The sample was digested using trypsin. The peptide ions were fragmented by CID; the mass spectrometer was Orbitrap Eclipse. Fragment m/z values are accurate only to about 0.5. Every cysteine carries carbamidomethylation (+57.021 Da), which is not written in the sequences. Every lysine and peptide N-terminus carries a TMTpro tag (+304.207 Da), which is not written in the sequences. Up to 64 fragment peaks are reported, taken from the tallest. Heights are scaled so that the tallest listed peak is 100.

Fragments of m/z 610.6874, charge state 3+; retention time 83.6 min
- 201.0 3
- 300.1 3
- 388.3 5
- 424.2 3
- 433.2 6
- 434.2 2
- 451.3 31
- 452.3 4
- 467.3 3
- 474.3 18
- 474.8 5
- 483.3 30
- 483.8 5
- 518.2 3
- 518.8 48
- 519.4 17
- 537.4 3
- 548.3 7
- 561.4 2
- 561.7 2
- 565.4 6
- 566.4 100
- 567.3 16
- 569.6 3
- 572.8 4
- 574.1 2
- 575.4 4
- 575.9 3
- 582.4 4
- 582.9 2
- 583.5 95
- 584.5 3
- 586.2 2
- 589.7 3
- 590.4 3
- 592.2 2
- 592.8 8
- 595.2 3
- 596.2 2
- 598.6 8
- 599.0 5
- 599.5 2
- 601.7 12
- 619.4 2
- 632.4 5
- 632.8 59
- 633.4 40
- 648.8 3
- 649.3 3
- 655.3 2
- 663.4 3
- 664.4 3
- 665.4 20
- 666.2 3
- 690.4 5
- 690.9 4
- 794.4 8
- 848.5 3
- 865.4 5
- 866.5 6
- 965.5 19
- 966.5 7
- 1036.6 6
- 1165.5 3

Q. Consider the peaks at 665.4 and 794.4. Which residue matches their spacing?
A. A gap of 129.0 fits glutamate (E), residue mass 129.0.

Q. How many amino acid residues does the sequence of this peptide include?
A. The peptide has 11 residues.

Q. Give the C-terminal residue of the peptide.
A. Lysine [K].

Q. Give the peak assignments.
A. y1 +K (451.3) | y2 +D (566.4) | y3 +V (665.4) | y4 +E (794.4) | y5 +A (865.4) | b5 (866.5) | b6 +V (965.5) | b7 +A (1036.6) | b7 2+ (518.8) | b8 +E (1165.5) | b8 2+ (583.5) | b9 2+ +V (632.8) | b10 2+ +D (690.4) | y2-H2O (548.3) | b3-H2O (632.4) | b6 2+ or y6 2+ (483.3) | y1 isotope (452.3) | y2 isotope (567.3) | y3 isotope (666.2) | b6 isotope (966.5)

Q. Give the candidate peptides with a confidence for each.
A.
1) VVFDTVAEVDK: 99%

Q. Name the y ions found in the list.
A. y1, y2, y3, y4 and y5.

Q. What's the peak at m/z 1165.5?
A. Assignment for m/z 1165.5: b8, i.e. the first 8 residues (VVFDTVAE), charge 1+.

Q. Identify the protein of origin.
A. RelA/SpoT domain protein (KY5_6240, A0A291QI73), residues 102 to 112.

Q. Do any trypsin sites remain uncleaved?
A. Zero missed sites.